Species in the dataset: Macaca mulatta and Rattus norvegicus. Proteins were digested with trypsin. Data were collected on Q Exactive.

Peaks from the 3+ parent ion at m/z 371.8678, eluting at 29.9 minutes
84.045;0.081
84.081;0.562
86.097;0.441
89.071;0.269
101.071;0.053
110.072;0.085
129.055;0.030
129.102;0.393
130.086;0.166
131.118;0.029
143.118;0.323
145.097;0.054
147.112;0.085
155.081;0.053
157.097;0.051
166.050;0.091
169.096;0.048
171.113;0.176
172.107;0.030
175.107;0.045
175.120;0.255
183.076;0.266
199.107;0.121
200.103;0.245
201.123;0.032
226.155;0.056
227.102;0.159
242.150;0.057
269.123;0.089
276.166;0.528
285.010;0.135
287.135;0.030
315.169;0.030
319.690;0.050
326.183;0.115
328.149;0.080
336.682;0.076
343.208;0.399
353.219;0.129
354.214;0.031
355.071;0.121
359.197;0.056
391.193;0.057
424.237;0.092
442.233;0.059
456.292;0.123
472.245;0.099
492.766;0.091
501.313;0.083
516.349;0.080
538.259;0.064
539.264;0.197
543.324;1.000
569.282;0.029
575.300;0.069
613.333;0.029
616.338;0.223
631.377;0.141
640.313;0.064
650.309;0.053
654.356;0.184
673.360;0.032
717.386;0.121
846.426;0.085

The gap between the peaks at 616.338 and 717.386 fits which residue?
The gap amounts to 101.048; the matching residue is threonine (T) at residue mass 101.048.

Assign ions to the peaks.
175.120: y1 +R; 276.166: y2 +T; 391.193: y3 +D; 616.338: y5 +PK; 717.386: y6 +T; 359.197: y6(2+); 846.426: y7 +E; 472.245: y8(2+) +P; 171.113: b2 +VA; 143.118: a2; 328.149: int PET; 84.045: immonium E-H2O; 84.081: immonium K-NH3

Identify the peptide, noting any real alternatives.
- VAPETPKDTR, probability 0.99

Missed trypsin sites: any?
n = 1; after K7.

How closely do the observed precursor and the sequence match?
The calculated value is m/z 371.8681, and the resulting error is -0.9 ppm.

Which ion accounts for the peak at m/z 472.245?
Ion y8(2+) is the peak at m/z 472.245: the last 8 residues (PETPKDTR), charge 2+.